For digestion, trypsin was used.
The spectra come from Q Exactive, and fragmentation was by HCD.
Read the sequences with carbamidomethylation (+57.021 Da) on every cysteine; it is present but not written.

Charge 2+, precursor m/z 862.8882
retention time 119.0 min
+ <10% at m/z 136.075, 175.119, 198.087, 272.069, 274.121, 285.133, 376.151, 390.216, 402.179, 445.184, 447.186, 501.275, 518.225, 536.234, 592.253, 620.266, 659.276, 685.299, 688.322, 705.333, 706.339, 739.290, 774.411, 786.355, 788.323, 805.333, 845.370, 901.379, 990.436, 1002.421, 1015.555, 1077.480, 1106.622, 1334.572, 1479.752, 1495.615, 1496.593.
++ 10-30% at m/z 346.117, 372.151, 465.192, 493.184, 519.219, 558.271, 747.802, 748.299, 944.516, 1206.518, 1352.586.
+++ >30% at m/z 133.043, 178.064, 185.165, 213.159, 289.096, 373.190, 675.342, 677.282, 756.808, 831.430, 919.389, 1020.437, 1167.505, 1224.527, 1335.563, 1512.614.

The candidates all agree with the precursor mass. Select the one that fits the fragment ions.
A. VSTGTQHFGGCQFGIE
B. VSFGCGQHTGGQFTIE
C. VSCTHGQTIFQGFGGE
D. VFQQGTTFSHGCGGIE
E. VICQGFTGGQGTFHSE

The answer is E, VICQGFTGGQGTFHSE.

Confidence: 0.99
Identified fragments: 372.151 (y_3+), 519.219 (y_4+), 620.266 (y_5+), 677.282 (y_6+), 919.389 (y_9+), 1020.437 (y_10+), 1167.505 (y_11+), 1224.527 (y_12+), 1352.586 (y_13+), 1512.614 (y_14+), 756.808 (y_14++), 213.159 (b_2+), 373.190 (b_3+), 558.271 (b_5+), 705.333 (b_6+), 659.276 (y_6-H2O+), 788.323 (y_7-NH3+), 901.379 (y_9-H2O+), 1002.421 (y_10-H2O+), 1206.518 (y_12-H2O+), 1334.572 (y_13-H2O+), 1335.563 (y_13-NH3+), 747.802 (y_14-H2O++), 748.299 (y_14-NH3++), 185.165 (a_2+), 274.121 (int(IC)), 285.133 (int(FH)), 289.096 (int(CQ)), 346.117 (int(CQG)), 402.179 (int(ICQ)), 493.184 (int(CQGF)), 133.043 (C(cam) immonium)